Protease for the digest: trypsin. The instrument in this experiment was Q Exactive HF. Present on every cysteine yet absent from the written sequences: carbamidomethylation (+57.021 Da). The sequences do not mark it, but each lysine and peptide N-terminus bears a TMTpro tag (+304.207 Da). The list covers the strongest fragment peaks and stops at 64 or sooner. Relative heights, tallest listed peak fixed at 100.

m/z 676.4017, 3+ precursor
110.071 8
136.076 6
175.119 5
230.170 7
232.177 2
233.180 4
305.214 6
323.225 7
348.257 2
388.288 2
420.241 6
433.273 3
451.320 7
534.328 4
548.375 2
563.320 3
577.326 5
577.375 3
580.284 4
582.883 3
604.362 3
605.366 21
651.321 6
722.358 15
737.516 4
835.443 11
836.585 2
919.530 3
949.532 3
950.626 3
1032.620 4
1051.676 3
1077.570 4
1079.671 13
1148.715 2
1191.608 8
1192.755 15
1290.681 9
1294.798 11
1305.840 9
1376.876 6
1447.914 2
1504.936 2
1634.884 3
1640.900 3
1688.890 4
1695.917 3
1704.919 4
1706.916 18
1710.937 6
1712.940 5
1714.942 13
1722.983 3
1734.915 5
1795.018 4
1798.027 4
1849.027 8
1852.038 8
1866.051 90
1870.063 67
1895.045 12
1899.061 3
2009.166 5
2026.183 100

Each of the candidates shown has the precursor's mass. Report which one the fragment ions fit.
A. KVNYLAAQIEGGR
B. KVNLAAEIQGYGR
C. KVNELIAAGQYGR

Answer: C
Matched b and y ions per candidate: 7 for A, 9 for B and 17 for C.

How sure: 99%
Peak identities: y1+ = 175.119; y5+ = 580.284; y6+ = 651.321; y7+ = 722.358; y8+ = 835.443; y10+ = 1077.570; y11+ = 1191.608; y12+ = 1290.681; b1+ = 737.516; b2+ = 836.585; b3+ = 950.626; b4+ = 1079.671; b5+ = 1192.755; b6+ = 1305.840; b7+ = 1376.876; b8+ = 1447.914; b9+ = 1504.936; a4+ = 1051.676; imm Y = 136.076; cleaved tag = 305.214